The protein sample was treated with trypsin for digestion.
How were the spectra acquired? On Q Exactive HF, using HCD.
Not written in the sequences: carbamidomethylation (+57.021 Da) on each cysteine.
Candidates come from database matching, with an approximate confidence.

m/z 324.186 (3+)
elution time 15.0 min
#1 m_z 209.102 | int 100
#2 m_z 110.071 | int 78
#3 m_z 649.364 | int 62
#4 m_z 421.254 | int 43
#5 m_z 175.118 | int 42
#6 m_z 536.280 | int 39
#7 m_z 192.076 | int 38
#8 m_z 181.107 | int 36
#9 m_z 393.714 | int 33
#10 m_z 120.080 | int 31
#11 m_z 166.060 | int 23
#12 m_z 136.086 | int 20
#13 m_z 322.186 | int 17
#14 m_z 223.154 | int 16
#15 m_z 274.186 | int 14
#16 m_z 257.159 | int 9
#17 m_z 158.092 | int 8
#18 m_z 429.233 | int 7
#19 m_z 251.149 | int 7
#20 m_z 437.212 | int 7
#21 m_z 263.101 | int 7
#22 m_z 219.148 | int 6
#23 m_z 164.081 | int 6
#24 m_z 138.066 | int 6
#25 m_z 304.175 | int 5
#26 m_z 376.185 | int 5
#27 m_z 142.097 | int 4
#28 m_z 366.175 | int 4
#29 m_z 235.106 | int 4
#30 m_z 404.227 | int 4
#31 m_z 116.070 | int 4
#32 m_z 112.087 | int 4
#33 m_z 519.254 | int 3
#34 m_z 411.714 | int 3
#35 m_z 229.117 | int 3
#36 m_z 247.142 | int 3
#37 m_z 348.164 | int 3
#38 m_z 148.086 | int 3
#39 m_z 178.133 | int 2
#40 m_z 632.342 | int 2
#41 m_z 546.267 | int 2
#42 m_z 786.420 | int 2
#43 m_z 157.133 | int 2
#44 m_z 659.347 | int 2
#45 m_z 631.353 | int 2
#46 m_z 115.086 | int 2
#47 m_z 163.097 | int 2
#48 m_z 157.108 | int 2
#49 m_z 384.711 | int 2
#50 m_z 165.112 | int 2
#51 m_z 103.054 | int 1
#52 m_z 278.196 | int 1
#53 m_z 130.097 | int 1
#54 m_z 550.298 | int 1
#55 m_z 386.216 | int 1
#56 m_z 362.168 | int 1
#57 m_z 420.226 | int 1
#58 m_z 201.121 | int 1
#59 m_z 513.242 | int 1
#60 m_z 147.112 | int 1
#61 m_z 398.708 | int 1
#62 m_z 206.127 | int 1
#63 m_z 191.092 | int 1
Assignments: 110.071 H immonium, 112.087 R-17 immonium, 120.080 F immonium, 157.108 y1-18, 157.133 a2, 158.092 y1-17, 175.118 y1, 181.107 internal AH-28, 201.121 internal ID-28, 209.102 internal AH, 219.148 internal FV-28, 223.154 internal HI-28, 229.117 internal ID, 235.106 internal DF-28, 247.142 internal FV, 251.149 internal HI, 257.159 y2-17, 263.101 internal DF, 274.186 y2, 304.175 b3-18, 322.186 b3, 362.168 internal DFV, 366.175 internal HID, 376.185 internal IDF, 384.711 y6-18^2+, 393.714 y6^2+, 404.227 y3-17, 420.226 y7-18^2+, 421.254 y3, 429.233 y7^2+, 437.212 internal AHID, 513.242 internal HIDF, 519.254 y4-17, 536.280 y4, 550.298 b5, 631.353 y5-18, 632.342 y5-17, 649.364 y5, 786.420 y6
Peptide: LAHIDFVR - 99%